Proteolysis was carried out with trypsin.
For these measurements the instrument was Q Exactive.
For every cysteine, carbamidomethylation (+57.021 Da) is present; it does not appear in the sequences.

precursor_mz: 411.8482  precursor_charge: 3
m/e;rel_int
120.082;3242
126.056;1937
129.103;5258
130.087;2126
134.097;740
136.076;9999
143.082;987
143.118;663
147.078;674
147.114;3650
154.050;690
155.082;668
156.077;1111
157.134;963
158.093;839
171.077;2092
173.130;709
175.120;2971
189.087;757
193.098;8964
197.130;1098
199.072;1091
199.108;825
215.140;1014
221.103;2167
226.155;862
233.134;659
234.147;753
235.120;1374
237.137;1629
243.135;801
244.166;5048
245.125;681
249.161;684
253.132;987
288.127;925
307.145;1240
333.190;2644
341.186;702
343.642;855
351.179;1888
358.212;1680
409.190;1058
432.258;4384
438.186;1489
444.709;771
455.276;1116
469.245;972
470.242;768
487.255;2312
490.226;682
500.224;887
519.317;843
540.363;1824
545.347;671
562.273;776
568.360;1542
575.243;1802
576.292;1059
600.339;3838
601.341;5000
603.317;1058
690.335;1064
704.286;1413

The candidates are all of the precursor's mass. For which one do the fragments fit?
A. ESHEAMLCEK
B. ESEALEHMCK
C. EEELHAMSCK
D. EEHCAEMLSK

ESEALEHMCK, candidate B.

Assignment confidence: near certain
Matched peaks: 147.114 -> y_1, 307.145 -> y_2, 438.186 -> y_3, 575.243 -> y_4, 288.127 -> y_4(2+), 704.286 -> y_5, 409.190 -> y_6(2+), 444.709 -> y_7(2+), 129.103 -> y_1-18, 130.087 -> y_1-17, 343.642 -> y_5-18(2+), 500.224 -> y_8-18(2+), 199.072 -> b_2-18, 189.087 -> a_2